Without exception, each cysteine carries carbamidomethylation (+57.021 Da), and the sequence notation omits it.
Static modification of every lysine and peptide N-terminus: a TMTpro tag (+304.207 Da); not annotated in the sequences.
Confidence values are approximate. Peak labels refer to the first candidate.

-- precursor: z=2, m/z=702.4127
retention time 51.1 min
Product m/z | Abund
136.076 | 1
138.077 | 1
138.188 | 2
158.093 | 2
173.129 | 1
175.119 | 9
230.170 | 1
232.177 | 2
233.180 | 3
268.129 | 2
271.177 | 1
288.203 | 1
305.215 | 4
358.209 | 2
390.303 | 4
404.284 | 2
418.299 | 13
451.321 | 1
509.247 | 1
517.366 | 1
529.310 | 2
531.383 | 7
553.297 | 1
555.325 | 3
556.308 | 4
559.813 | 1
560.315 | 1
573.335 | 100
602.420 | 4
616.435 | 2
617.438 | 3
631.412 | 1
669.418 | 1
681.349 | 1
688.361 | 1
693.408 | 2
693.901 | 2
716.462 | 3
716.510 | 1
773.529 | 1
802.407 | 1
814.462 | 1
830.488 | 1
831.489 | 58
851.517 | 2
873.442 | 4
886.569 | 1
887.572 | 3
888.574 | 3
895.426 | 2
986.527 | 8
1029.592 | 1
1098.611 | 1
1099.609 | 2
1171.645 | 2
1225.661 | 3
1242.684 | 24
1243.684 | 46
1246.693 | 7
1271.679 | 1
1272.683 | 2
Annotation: 175.119 -> y1, 288.203 -> y2, 573.335 -> y5, 688.361 -> y6, 802.407 -> y7, 873.442 -> y8, 986.527 -> y9, 418.299 -> b1, 531.383 -> b2, 602.420 -> b3, 716.462 -> b4, 831.489 -> b5, 1029.592 -> b7, 158.093 -> y1-NH3, 271.177 -> y2-NH3, 358.209 -> y3-NH3, 555.325 -> y5-H2O, 556.308 -> y5-NH3, 814.462 -> b5-NH3, 1098.611 -> b8-H2O, 390.303 -> a1, 693.408 -> p-H2O^2, 693.901 -> p-NH3^2, 305.215 -> cleaved tag
Matches:
1. LLANDPTSLR [0.99]
PTMs: only the fixed ones | Elemental formula: C55[13C]7H107N15[15N]2O19 | Theoretical neutral mass: 1402.8105 Da | Matched intensity: 63% | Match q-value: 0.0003 | From protein: Serine/threonine-protein kinase mTOR (Mtor, Q9JLN9) | Protein positions: 2208-2217 | Order not shown by the fragments: P6-T7

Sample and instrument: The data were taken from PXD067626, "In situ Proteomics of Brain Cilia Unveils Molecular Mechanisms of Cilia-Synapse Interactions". The material is from Mus musculus. Conditions of this sample: extract: streptavidin-enriched biotinylated proteins; fraction: fraction 6. Protease: trypsin. The method of fragmentation was HCD.